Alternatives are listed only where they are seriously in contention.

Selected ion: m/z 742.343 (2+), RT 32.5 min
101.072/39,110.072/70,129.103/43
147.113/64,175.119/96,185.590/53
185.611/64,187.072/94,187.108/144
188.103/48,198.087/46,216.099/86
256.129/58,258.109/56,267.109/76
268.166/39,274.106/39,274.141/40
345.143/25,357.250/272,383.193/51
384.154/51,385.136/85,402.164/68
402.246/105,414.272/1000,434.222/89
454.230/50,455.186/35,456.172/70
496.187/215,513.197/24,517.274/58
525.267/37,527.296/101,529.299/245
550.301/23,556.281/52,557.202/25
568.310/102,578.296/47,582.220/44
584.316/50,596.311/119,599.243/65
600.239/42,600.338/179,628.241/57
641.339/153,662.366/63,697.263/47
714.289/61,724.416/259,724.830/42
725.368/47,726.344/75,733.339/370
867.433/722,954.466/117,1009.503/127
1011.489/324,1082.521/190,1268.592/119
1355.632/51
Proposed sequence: QSGEAGSPEGGPPSAR (confidence 99%)
Modifications: none; Protein match: Metabolism of cobalamin associated B (MMAB, A0A8V0ZLS8); Protein positions: 26-41; Organism: Gallus gallus; Precursor neutral mass: 1482.671 Da; Termini: one end was not made by the enzyme; Stretches of unproven order: G3-E4, P8-E9, P12-A15
Peak assignments:
m/z 867.433: y9+
m/z 733.339: p-H2O++
m/z 1011.489: y11+
m/z 1082.521: y12+
m/z 641.339: y7+
m/z 1268.592: y14+
m/z 954.466: y10+
m/z 527.296: y5+
m/z 175.119: y1+
m/z 187.072: internal GE
m/z 434.222: y9++
m/z 216.099: b2+
m/z 385.136: b4-NH3+
m/z 456.172: b5-NH3+
m/z 402.164: b4+
m/z 599.243: b7-H2O+
m/z 256.129: internal PSA
m/z 258.109: internal GEA
m/z 384.154: b4-H2O+
m/z 1355.632: y15+
m/z 584.316: y6+
m/z 188.103: a2+
m/z 198.087: b2-H2O+
m/z 274.106: internal SGE
m/z 101.072: a1+
m/z 455.186: b5-H2O+
m/z 345.143: internal SGEA
m/z 513.197: b6-NH3+

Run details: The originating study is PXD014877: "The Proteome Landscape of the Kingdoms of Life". Recorded for this sample: organism: Gallus gallus; fraction: high-pH fraction 7. enzyme=trypsin. The mass spectrometer used was Q Exactive, with HCD as the fragmentation method.